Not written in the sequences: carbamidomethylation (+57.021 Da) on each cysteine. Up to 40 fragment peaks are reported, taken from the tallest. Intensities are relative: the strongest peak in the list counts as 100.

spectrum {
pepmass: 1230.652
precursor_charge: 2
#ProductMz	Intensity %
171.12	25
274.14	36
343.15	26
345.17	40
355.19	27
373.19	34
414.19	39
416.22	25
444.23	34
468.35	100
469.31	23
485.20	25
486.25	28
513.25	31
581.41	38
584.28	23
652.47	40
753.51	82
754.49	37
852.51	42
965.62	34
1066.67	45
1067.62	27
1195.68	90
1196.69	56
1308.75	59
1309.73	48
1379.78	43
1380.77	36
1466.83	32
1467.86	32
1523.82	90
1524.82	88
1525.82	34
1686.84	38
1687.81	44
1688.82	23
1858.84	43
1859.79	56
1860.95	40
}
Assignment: AVSDASAGDYGSAIETLVTAISLIK(+8) (99%)
Chemical formula: C101[13C]6H178N24[15N]2O39 | Calculated monoisotopic mass: 2459.2886 Da | Matched intensity: 85% | Bonds covered: 17 of 24
Annotated peaks: 171.12 = b2, 345.17 = a4, 355.19 = b4-H2O, 373.19 = b4, 416.22 = a5, 444.23 = b5, 468.35 = y4, 469.31 = y4 isotope, 513.25 = b6-H2O, 581.41 = y5, 584.28 = b7-H2O, 652.47 = y6, 753.51 = y7, 754.49 = y7 isotope, 852.51 = y8, 965.62 = y9, 1066.67 = y10, 1067.62 = y10 isotope, 1195.68 = y11, 1196.69 = y11 isotope, 1308.75 = y12, 1309.73 = y12 isotope, 1379.78 = y13, 1380.77 = y13 isotope, 1466.83 = y14, 1467.86 = y14 isotope, 1523.82 = y15, 1524.82 = y15 isotope, 1686.84 = y16, 1687.81 = y16 isotope, 1858.84 = y18, 1859.79 = y18 isotope

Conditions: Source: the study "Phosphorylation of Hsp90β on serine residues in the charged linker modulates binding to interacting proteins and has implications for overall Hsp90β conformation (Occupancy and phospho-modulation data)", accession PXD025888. The biological source of the sample is Homo sapiens. MS instrument: Orbitrap Fusion. Expect fragment mass errors of up to 0.5 m/z.